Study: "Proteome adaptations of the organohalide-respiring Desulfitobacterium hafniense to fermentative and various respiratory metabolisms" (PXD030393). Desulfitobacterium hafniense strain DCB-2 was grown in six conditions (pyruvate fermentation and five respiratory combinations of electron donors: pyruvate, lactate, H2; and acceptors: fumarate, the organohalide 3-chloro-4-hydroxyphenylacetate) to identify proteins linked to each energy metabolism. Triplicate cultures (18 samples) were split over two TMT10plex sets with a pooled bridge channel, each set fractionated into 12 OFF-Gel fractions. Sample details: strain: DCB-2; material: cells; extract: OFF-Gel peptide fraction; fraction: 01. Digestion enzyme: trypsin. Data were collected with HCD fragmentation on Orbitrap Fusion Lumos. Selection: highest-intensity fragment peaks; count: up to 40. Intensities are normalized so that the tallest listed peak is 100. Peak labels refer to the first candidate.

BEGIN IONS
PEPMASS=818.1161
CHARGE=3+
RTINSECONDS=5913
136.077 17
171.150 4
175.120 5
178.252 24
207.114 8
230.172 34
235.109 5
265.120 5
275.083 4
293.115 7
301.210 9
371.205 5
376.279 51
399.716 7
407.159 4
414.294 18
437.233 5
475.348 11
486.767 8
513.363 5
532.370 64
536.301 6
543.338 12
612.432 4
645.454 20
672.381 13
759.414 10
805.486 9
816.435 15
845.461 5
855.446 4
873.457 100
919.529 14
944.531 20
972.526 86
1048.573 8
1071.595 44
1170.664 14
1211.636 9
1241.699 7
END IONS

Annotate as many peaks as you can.
376.279 y1+ +K(+229.16)
475.348 y2+ +V
532.370 y3+ +G
645.454 y4+ +I
805.486 y5+ +C(+57.02)
919.529 y6+ +N
1048.573 y7+ +E
1211.636 y8+ +Y
301.210 b1+ +(+229.16)-A
414.294 b2+ +I
543.338 b3+ +E
672.381 b4+ +E
759.414 b5+ +S
816.435 b6+ +G
873.457 b7+ +G
972.526 b8+ +V
1071.595 b9+ +V
1170.664 b10+ +V
1241.699 b11+ +A
855.446 b7-H2O+
845.461 a7+
944.531 a8+
207.114 internal-AY-CO
235.109 internal-AY
265.120 internal-YE-CO
275.083 internal-NC(+57.02)
293.115 internal-YE
407.159 internal-YEN
136.077 imm(Y)
230.172 intact tag

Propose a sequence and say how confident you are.
(+229.16)-AIEESGGVVVAYENC(+57.02)IGVK(+229.16)
Probability: 0.99

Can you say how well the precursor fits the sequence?
The calculated value is m/z 818.1101, and the resulting error is +7.3 ppm.

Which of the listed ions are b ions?
b1, b2, b3, b4, b5, b6, b7, b8, b9, b10 and b11.

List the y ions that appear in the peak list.
y1, y2, y3, y4, y5, y6, y7 and y8.

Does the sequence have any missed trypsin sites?
Zero missed sites.